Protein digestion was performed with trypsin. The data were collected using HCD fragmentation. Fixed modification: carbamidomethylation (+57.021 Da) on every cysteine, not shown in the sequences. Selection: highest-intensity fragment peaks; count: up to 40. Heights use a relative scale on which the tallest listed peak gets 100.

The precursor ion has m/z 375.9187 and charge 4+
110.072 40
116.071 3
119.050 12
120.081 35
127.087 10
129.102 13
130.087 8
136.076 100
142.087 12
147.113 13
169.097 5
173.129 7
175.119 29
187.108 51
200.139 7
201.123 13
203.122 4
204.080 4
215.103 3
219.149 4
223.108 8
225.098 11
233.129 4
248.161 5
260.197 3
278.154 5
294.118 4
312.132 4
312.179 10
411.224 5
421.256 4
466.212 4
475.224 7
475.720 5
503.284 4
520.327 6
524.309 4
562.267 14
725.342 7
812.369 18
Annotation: 175.119 is y1 +R, 312.179 is y2 +H, 562.267 is y4 +SY, 725.342 is y5 +Y, 812.369 is y6 +S, 475.224 is y7(2+) +H, 215.103 is b2 +DV, 466.212 is y7-H2O(2+), 187.108 is a2, 225.098 is internal SH, 294.118 is internal SSH-H2O, 312.132 is internal SSH, 110.072 is imm(H), 136.076 is imm(Y)
Candidate: DVYSSHSYSYHR
Estimated probability: 0.99
Mods: none
Elemental formula: C66H89N19O22
Calculated monoisotopic mass: 1499.6430 Da
Error: +1.8 ppm
Explained intensity: 60%
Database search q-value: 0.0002